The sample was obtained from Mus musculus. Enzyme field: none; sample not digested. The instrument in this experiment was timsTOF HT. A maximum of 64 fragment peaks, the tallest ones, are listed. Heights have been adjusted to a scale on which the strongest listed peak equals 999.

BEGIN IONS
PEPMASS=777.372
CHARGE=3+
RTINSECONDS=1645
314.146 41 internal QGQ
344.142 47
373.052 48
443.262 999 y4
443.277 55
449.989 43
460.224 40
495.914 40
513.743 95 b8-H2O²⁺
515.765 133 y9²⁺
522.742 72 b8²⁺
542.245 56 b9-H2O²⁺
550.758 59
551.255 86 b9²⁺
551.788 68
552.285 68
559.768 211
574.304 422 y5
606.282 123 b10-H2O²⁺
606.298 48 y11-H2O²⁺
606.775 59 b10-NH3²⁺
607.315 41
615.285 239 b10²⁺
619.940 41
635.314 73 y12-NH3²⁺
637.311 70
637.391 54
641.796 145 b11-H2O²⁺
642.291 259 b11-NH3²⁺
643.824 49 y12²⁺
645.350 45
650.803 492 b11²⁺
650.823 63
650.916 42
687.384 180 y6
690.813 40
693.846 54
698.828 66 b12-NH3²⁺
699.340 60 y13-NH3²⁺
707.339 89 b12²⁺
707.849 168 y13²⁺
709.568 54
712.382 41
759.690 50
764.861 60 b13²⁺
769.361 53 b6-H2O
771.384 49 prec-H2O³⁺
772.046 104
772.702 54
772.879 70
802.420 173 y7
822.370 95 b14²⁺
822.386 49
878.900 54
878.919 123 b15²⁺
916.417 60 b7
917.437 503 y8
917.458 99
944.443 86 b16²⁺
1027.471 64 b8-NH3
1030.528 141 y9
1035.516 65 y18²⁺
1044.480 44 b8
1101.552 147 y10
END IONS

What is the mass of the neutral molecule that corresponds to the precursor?
Computed: 2329.094 Da. Method: (m/z − 1.00728) × 3.

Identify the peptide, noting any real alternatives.
EMEQRLEQGQAIDDLMPAQK
Match confidence: high
Alternative assignments: none

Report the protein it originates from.
Creatine kinase B-type (Ckb, Q04447), residues 362 to 381.

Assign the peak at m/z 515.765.
m/z 515.765 is identified as y9²⁺, representing the last 9 residues (IDDLMPAQK), charge 2+.

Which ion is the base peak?
The ion y4 accounts for m/z 443.262: the last 4 residues (PAQK), charge 1+.

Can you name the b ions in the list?
b7, b8, b9, b10, b11, b12, b13, b14, b15 and b16.